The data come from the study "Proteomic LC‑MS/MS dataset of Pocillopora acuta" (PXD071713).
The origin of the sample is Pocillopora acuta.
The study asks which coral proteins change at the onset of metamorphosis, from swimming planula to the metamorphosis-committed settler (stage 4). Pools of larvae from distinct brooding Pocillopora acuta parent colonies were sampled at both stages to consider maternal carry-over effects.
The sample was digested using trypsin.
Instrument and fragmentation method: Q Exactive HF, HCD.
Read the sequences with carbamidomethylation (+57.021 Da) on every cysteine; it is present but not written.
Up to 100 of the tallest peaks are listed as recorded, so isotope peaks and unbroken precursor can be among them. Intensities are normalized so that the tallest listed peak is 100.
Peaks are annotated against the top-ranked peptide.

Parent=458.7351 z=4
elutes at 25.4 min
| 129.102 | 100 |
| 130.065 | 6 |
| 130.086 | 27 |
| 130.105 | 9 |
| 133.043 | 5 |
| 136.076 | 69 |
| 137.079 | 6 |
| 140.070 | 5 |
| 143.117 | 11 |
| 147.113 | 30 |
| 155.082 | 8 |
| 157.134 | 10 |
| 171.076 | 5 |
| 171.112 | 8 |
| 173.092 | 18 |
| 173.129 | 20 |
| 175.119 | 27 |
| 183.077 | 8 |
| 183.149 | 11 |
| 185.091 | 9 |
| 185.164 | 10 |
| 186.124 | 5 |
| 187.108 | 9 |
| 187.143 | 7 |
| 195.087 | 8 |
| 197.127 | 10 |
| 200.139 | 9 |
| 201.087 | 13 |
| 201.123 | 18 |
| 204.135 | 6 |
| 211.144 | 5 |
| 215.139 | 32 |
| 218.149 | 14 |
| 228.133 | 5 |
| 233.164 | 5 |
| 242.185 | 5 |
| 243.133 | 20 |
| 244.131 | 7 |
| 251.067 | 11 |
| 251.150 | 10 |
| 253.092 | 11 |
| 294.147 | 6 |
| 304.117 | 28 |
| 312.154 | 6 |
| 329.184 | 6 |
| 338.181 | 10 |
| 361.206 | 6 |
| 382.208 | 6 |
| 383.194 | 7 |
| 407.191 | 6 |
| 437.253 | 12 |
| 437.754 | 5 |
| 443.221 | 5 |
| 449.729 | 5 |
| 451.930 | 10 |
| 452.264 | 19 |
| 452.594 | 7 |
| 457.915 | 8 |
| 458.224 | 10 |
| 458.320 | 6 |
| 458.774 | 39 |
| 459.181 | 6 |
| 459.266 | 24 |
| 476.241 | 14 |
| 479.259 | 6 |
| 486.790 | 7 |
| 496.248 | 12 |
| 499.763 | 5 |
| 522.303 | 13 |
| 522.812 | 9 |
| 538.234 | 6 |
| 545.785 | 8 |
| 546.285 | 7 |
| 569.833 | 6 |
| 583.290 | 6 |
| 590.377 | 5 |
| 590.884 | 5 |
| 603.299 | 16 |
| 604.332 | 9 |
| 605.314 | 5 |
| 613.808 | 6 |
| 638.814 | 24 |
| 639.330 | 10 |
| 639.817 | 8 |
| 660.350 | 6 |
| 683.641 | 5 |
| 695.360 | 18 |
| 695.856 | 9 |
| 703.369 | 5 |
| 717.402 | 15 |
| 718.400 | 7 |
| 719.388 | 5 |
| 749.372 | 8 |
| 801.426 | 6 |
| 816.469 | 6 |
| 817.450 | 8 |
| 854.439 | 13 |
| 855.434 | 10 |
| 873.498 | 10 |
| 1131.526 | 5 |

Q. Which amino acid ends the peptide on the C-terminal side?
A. Lysine, symbol K.

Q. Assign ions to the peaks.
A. [(147.11, "y1"), (218.15, "y2"), (476.24, "y4"), (854.44, "y7"), (496.25, "y8(2+)"), (545.79, "y9(2+)"), (603.30, "y10(2+)"), (638.81, "y11(2+)"), (695.36, "y12(2+)"), (243.13, "b2"), (443.22, "b4"), (129.10, "y1-18"), (130.09, "y1-17"), (200.14, "y2-18"), (201.12, "y2-17"), (329.18, "y3-18"), (458.22, "y4-18"), (215.14, "a2"), (130.11, "y1-18+i"), (546.29, "y9(2+)+i"), (695.86, "y12(2+)+i")]

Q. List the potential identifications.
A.
#1 LEAELADVHHQLEEAK - 99%

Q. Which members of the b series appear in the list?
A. b2 and b4.

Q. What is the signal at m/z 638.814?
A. m/z 638.814: y11(2+), the last 11 residues (ADVHHQLEEAK), charge 2+.